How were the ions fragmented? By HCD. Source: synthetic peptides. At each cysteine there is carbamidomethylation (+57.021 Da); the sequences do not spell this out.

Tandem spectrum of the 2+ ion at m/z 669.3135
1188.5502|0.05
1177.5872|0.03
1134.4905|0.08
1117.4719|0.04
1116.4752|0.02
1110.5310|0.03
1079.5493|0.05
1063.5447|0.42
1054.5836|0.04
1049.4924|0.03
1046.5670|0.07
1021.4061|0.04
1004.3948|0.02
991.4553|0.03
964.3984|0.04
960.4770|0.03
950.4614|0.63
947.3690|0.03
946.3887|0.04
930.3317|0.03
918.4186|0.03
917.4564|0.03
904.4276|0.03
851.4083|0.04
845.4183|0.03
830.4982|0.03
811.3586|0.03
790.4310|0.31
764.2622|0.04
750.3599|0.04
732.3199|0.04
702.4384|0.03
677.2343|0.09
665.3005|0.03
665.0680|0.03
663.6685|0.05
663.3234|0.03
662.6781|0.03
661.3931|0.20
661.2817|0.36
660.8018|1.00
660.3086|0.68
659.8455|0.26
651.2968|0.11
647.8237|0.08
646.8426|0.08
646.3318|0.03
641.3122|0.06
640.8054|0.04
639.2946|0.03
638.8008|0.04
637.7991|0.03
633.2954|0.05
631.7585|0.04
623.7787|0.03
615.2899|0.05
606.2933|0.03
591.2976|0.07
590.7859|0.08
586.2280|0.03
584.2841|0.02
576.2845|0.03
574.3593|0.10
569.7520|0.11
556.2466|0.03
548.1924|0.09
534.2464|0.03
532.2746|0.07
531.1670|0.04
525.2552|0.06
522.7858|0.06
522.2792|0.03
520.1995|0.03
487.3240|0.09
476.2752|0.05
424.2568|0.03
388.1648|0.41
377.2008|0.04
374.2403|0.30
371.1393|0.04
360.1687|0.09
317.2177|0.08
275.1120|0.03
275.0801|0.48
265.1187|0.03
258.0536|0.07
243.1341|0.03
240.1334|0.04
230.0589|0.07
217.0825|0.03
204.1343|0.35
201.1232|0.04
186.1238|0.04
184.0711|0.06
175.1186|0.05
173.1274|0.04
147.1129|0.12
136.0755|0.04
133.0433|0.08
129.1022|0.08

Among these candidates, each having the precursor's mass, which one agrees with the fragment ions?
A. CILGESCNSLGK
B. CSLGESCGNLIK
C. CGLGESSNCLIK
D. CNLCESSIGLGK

CNLCESSIGLGK, listed as D. Totals of matched b and y ions: 7 for A, 3 for B, 4 for C and 19 for D.

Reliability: 99%
Marked peaks:
y(1)	147.1129
y(2)	204.1343
y(3)	317.2177
y(4)	374.2403
y(5)	487.3240
y(6)	574.3593
y(7)	661.3931
y(8)	790.4310
y(9)	950.4614
y(10)	1063.5447
y(10)(2+)	532.2746
y(11)	1177.5872
b(2)	275.0801
b(3)	388.1648
b(4)	548.1924
b(5)	677.2343
b(6)	764.2622
b(9)	1021.4061
b(10)	1134.4905
y(1)-H2O	129.1022
y(2)-H2O	186.1238
b(2)-NH3	258.0536
b(3)-NH3	371.1393
b(4)-NH3	531.1670
b(10)-H2O	1116.4752
b(10)-NH3	1117.4719
a(1)	133.0433
a(3)	360.1687
a(4)	520.1995
parent-H2O(2+)	660.3086
parent-NH3(2+)	660.8018
internal SI-CO	173.1274
internal SI	201.1232
internal ES	217.0825